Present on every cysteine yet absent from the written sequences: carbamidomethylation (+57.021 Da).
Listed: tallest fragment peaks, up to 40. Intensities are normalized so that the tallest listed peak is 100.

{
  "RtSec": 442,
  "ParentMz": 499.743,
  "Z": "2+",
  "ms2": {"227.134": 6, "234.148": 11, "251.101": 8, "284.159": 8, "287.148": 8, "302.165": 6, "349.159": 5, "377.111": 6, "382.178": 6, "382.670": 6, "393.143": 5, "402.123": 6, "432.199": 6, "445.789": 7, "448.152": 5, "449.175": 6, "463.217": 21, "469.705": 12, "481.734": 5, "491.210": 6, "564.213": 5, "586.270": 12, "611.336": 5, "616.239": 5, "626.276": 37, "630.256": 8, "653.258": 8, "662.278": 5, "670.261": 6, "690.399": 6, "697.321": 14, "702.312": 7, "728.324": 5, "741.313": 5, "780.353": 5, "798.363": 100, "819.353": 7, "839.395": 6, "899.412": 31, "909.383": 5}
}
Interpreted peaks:
mz,ion
234.148,y2
284.159,b3-H2O
349.159,y6^2
393.143,internal YND
463.217,y4
626.276,y5
697.321,y6
780.353,y7-H2O
798.363,y7
899.412,y8
Interpretation: VTTAYNDSK
Confidence: 0.99
Modifications: none | Monoisotopic mass: 997.4716 Da | Bonds covered: 6 of 8

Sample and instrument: The sample analysed here came from Flavobacterium johnsoniae. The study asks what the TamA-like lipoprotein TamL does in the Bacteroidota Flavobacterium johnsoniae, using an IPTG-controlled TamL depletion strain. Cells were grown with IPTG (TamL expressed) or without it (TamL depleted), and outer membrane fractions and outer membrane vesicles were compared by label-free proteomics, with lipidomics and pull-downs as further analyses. Experimental condition: medium: CYE medium. The digestion used trypsin. Instrument: timsTOF Pro.